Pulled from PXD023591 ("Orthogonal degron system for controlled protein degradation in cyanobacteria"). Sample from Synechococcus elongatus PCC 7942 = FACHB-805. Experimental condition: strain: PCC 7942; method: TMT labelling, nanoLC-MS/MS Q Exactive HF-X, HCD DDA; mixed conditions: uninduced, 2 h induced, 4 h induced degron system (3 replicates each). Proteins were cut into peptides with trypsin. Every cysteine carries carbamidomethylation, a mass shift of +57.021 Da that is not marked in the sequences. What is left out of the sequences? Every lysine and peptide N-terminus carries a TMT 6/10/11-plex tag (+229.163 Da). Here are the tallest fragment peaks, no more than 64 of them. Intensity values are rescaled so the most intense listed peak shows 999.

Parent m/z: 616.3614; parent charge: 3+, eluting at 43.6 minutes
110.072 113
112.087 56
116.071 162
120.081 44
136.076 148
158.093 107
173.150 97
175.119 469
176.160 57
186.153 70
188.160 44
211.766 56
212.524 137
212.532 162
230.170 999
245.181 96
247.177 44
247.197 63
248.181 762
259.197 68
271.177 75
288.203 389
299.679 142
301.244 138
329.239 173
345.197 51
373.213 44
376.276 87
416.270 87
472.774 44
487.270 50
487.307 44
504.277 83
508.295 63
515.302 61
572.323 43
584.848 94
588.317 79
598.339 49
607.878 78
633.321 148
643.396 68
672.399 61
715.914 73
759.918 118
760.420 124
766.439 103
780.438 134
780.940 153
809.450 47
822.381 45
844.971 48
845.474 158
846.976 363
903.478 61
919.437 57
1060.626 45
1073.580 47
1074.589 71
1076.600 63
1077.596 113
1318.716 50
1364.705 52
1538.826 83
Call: GLSGGANFPVWKR
Reliability: 0.70
Other contenders: another sequence or form - 0.30
Observed mass: 1846.062 Da
Peak identities: 112.087 (immonium R-NH3); 120.081 (immonium F); 158.093 (y1-NH3); 175.119 (y1); 230.170 (tag ion); 259.197 (a1); 487.307 (b3); 672.399 (b6); 780.940 (y12(2+))